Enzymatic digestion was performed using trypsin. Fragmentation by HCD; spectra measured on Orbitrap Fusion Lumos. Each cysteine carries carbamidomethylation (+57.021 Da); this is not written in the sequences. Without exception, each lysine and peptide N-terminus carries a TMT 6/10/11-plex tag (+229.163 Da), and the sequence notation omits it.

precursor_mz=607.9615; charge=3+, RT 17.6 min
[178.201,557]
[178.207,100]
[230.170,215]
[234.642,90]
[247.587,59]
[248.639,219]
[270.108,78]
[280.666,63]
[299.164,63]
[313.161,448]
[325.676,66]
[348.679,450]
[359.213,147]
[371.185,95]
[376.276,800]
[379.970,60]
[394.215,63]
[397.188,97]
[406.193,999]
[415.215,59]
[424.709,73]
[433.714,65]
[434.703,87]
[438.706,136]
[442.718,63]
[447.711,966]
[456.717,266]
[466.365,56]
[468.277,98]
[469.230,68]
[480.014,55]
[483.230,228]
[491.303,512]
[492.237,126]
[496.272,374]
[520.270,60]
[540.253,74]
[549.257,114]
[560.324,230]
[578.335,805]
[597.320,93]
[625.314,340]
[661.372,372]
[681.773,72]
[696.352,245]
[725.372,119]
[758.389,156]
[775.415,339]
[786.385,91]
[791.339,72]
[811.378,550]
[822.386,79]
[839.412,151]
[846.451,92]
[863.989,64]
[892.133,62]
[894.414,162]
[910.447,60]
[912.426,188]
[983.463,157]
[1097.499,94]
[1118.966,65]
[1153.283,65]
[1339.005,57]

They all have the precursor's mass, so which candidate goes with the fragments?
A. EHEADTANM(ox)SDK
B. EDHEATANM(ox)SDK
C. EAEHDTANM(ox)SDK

It's A: EHEADTANM(ox)SDK.

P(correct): 0.99
Peak annotations: b5^2+ (406.193), b6-18^2+ (447.711), y3 (578.335), y1 (376.276), b5 (811.378), y2 (491.303), b4^2+ (348.679), b3^2+ (313.161), b2 (496.272), y4-64 (661.372), b3 (625.314), y5-64 (775.415), b6^2+ (456.717), b4 (696.352), y3-18 (560.324), b7-18^2+ (483.230), b2^2+ (248.639), intact tag (230.170), b6 (912.426), b6-18 (894.414), b7 (983.463), y5 (839.412), b1 (359.213), b7^2+ (492.237), y4 (725.372), b8^2+ (549.257), a2 (468.277), b5-18^2+ (397.188), b8 (1097.499), a3 (597.320), y6-64 (846.451), y5-17 (822.386), b8-18^2+ (540.253), y3-18^2+ (280.666), y6 (910.447)